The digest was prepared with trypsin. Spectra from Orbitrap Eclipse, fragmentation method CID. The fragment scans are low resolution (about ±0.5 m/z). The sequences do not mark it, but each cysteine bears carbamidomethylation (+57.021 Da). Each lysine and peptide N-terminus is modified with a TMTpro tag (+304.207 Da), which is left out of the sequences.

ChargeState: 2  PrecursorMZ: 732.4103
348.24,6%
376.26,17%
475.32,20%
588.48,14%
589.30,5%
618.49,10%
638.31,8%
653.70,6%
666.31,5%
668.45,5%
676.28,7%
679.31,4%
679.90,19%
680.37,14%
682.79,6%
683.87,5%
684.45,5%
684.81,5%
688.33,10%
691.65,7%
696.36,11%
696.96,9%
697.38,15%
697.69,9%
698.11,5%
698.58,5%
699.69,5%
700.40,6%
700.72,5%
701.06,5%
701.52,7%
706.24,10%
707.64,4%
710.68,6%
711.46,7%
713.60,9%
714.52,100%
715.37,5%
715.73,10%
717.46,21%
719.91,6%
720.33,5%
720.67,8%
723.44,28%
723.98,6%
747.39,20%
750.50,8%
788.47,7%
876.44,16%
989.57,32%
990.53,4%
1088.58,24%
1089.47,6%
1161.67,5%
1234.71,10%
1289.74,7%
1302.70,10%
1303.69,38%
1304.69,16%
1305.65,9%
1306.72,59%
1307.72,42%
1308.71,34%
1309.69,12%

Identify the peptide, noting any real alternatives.
AVIEASSQAGAR
ID confidence: high
Other contenders: n/a

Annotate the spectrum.
ion	m/z
a1	348.24
b1	376.26
b2	475.32
b3	588.48
y7	676.28
b4-NH3	700.40
b4	717.46
parent-H2O^2	723.44
y8	747.39
b5	788.47
y9	876.44
y10	989.57
y10 13C	990.53
y11	1088.58
y11 13C	1089.47
b9	1161.67
b11	1289.74

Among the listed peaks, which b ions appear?
b1, b2, b3, b4, b5, b9 and b11.

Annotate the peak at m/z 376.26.
The ion b1 gives the peak at m/z 376.26; it corresponds to the first residue (A), charge 1+.

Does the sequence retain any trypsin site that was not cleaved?
None.